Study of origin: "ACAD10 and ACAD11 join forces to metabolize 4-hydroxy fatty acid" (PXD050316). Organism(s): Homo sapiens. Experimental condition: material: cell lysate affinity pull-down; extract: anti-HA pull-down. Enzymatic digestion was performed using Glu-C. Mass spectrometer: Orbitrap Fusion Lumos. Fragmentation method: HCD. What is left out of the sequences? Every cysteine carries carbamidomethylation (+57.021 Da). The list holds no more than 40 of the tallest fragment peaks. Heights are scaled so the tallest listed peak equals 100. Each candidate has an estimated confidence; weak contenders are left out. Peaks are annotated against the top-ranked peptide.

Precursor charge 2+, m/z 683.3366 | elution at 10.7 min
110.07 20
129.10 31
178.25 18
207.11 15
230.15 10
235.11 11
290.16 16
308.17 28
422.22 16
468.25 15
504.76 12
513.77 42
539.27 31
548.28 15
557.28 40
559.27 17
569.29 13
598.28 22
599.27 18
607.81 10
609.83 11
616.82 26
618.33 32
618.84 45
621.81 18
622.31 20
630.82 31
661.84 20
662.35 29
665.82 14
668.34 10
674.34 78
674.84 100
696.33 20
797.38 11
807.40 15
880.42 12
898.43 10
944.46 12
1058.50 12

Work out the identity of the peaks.
468.25 = y4, 569.29 = y5 +T, 807.40 = y7 +HT, 944.46 = y8 +H, 1058.50 = y9 +N, 598.28 = y10^2 +H, 308.17 = b3 +GLH, 422.22 = b4 +N, 559.27 = b5 +H, 696.33 = b6 +H, 797.38 = b7 +T, 898.43 = b8 +T, 513.77 = b9^2 +K, 557.28 = b10^2 +S, 630.82 = b11^2 +F, 235.11 = y2-18, 290.16 = b3-18, 880.42 = b8-18, 504.76 = b9-18^2, 548.28 = b10-18^2, 621.81 = b11-18^2, 668.34 = a6, 230.15 = internal TK, 110.07 = imm H, 622.31 = b11-18^2 isotope

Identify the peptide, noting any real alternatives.
GLHNHHTTKSFS
Probability: 99%
Close rivals: none

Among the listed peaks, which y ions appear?
y4, y5, y7, y8, y9 and y10.

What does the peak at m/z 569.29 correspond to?
Peak at m/z 569.29, assigned y5: the last 5 residues (TKSFS), charge 1+.

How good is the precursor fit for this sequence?
theoretical_mz=683.3365; error=+0.1 ppm.